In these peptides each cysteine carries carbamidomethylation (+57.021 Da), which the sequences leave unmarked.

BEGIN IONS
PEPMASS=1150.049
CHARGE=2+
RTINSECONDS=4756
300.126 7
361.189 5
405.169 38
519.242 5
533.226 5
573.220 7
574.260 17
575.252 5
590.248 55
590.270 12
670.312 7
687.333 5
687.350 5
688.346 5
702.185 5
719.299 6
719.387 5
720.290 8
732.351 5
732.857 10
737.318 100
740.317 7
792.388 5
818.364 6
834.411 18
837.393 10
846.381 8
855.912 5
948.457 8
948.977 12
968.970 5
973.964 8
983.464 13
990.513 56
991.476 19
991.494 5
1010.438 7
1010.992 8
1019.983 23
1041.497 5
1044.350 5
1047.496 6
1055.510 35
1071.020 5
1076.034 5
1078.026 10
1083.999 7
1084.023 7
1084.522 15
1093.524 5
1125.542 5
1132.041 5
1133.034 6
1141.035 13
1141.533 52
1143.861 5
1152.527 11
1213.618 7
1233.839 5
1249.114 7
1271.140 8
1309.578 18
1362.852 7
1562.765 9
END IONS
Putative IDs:
#1 SGPFGQIFRPDNFVFGQSGAGN, probability 99%
PTMs: none | Molecular formula: C104H147N29O31 | Bonds covered: 15 of 21 | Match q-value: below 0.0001 | Measured neutral mass: 2298.083 Da | Peptide ends: one end was not made by the enzyme
Assigned peaks:
405.169	y5+
533.226	y6+ +Q
590.248	y7+ +G
737.318	y8+ +F
983.464	y10+ +FV
1309.578	y13+ +PDN
1078.026	y20++
574.260	b6+
687.350	b7+ +I
834.411	b8+ +F
990.513	b9+ +R
732.351	b13++
1562.765	b14+ +V
991.476	b18++
1019.983	b19++ +G
1055.510	b20++ +A
1084.023	b21++ +G
573.220	y7-NH3+
719.299	y8-H2O+
720.290	y8-NH3+
818.364	y9-H2O+
670.312	b7-NH3+
1010.992	b19-H2O++
1141.035	parent-H2O++
1141.533	parent-NH3++
361.189	int. NFV
1084.522	b21++ M+1

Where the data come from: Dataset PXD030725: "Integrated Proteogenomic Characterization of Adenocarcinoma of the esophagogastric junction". Organism: Homo sapiens. Sample details: material: esophagogastric junction tissue. The sample was digested using trypsin. Data acquired on autoflex.